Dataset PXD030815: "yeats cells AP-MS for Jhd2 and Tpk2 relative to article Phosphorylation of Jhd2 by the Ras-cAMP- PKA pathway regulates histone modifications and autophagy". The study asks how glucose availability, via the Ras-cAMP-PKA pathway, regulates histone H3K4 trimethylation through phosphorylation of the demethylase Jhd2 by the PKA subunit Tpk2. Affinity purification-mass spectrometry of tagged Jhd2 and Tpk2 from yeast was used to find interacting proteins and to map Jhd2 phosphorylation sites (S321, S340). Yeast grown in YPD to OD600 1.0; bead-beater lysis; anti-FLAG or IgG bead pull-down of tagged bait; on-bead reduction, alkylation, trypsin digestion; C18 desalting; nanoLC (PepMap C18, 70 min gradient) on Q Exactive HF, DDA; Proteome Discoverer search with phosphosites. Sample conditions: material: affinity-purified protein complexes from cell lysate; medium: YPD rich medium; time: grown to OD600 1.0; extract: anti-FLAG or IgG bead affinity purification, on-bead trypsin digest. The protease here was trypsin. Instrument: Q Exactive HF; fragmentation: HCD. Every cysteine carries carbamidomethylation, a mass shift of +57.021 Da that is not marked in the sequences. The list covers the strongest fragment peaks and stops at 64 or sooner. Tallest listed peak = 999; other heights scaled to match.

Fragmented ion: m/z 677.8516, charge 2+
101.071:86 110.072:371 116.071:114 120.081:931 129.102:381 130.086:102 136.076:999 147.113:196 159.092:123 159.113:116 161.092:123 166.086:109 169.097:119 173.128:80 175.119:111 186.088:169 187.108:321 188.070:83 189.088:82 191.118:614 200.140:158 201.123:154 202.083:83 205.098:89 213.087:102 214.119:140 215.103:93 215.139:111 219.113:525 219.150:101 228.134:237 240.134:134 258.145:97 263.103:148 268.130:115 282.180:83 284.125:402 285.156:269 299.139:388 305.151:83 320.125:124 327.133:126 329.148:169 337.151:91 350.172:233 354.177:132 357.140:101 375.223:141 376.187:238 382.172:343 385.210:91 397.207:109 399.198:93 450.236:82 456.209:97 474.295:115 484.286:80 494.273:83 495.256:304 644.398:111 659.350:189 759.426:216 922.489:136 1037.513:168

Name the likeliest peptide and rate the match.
{"AFVDYN[Deamidated]GIVVEK": "90%"}

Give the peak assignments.
120.081 -> imm. F; 129.102 -> y1-H2O; 130.086 -> y1-NH3; 136.076 -> imm. Y; 147.113 -> y1; 191.118 -> a2; 219.113 -> b2; 258.145 -> y2-H2O; 375.223 -> y3; 385.210 -> int(N[Deamidated]GIV); 474.295 -> y4; 644.398 -> y6; 759.426 -> y7; 922.489 -> y8; 1037.513 -> y9

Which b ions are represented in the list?
b2.

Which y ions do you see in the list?
y1, y3, y4, y6, y7, y8 and y9.

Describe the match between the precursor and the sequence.
Computed m/z 677.8481, giving +5.2 ppm error.

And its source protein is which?
Cytosolic neutral trehalase (NTH1, P32356), residues 664 to 675.